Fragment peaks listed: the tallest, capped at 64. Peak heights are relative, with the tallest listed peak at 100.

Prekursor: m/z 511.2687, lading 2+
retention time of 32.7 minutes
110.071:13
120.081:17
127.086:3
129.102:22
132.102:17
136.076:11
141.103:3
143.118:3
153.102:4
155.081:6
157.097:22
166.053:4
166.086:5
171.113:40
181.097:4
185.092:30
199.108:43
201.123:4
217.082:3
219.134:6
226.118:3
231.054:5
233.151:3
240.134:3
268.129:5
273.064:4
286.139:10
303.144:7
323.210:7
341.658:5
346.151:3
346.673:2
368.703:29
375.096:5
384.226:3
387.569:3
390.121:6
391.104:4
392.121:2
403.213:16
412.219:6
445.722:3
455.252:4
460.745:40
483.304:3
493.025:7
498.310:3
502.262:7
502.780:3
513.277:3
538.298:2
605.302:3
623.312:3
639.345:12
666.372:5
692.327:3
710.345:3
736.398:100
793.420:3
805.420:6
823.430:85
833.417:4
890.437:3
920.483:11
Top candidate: TPSPTRYSL (near certain)
Modified residues: none; Formula: C45H72N12O15; Monoisotopic mass: 1020.5240 Da; Backbone bonds with an ion: 7 of 8; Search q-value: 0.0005; Protein: E3 SUMO-protein ligase RanBP2 (RANBP2, P49792); Residues: 779-787; Protein's organism: Homo sapiens; Measured neutral mass: 1020.523 Da
Fragment ions:
110.071:13 = none
120.081:17 = none
127.086:3 = none
129.102:22 = none
132.102:17 = y1+
136.076:11 = Imm-Y
141.103:3 = none
143.118:3 = none
153.102:4 = none
155.081:6 = none
157.097:22 = int PS-CO
166.053:4 = none
166.086:5 = none
171.113:40 = a2+
181.097:4 = b2-H2O+
185.092:30 = int PS
199.108:43 = b2+
201.123:4 = y2-H2O+
217.082:3 = none
219.134:6 = y2+
226.118:3 = none
231.054:5 = none
233.151:3 = none
240.134:3 = none
268.129:5 = b3-H2O+
273.064:4 = none
286.139:10 = b3+
303.144:7 = none
323.210:7 = none
341.658:5 = none
346.151:3 = none
346.673:2 = none
368.703:29 = y6++
375.096:5 = none
384.226:3 = none
387.569:3 = none
390.121:6 = none
391.104:4 = none
392.121:2 = none
403.213:16 = y7-H2O++
412.219:6 = y7++
445.722:3 = b8++
455.252:4 = none
460.745:40 = y8++
483.304:3 = none
493.025:7 = none
498.310:3 = none
502.262:7 = precursor-H2O++
502.780:3 = none
513.277:3 = none
538.298:2 = y4+
605.302:3 = int PTRYS
623.312:3 = b6-NH3+
639.345:12 = y5+
666.372:5 = none
692.327:3 = none
710.345:3 = none
736.398:100 = y6+
793.420:3 = none
805.420:6 = y7-H2O+
823.430:85 = y7+
833.417:4 = none
890.437:3 = b8+
920.483:11 = y8+

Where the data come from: The analysed material came from Homo sapiens. Conditions of this sample: strain: LP-1; material: cell line MHC class I immunopeptides; extract: 35% acetonitrile C18 elution. Digestion protocol: none (no protease). Note that the data were acquired on Q Exactive with HCD fragmentation.